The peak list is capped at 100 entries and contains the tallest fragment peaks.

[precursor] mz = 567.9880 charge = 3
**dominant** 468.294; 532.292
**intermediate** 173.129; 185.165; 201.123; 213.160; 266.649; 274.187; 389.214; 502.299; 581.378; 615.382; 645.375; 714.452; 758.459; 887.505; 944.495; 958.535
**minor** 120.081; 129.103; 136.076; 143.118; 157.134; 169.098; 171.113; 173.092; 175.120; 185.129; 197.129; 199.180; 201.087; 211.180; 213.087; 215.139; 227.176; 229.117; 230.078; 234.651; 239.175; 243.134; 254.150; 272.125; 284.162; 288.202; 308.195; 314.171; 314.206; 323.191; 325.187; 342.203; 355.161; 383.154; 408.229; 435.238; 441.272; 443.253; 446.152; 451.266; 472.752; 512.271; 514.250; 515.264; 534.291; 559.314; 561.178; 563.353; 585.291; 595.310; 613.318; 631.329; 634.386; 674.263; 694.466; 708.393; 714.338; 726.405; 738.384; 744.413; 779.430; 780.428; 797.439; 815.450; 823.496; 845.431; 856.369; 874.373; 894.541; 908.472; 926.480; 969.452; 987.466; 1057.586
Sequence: VLETSTLAELLPM(+15.99)IR
Confidence: confident
PTMs: oxidation on M13 | Elemental formula: C75H132N18O24S | Precursor mass error: +2.3 ppm | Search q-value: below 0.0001
Interpreted peaks:
175.120 y1 +R
288.202 y2 +I
435.238 y3 +M(+15.99)
532.292 y4 +P
266.649 y4(2+)
645.375 y5 +L
323.191 y5(2+)
758.459 y6 +L
887.505 y7 +E
958.535 y8 +A
213.160 b2 +VL
342.203 b3 +E
443.253 b4 +T
631.329 b6 +ST
744.413 b7 +L
815.450 b8 +A
944.495 b9 +E
1057.586 b10 +L
468.294 y4-CH4SO
515.264 y4-NH3
234.651 y4-CH4SO(2+)
581.378 y5-CH4SO
694.466 y6-CH4SO
894.541 y8-CH4SO
512.271 b5-H2O
613.318 b6-H2O
726.405 b7-H2O
797.439 b8-H2O
926.480 b9-H2O
185.165 a2
314.206 a3
157.134 internal LA-CO
173.092 internal AE-CO
185.129 internal LA
197.129 internal TL-H2O
199.180 internal LL-CO
201.087 internal AE
215.139 internal TL
227.176 internal LL
243.134 internal LE
314.171 internal LAE

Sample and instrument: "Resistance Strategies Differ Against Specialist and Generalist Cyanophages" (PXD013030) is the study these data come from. Recorded for this sample: organism: Synechococcus; treatment: cyanophage infection. The protease used was trypsin. Acquisition details: instrument Q Exactive, fragmentation HCD.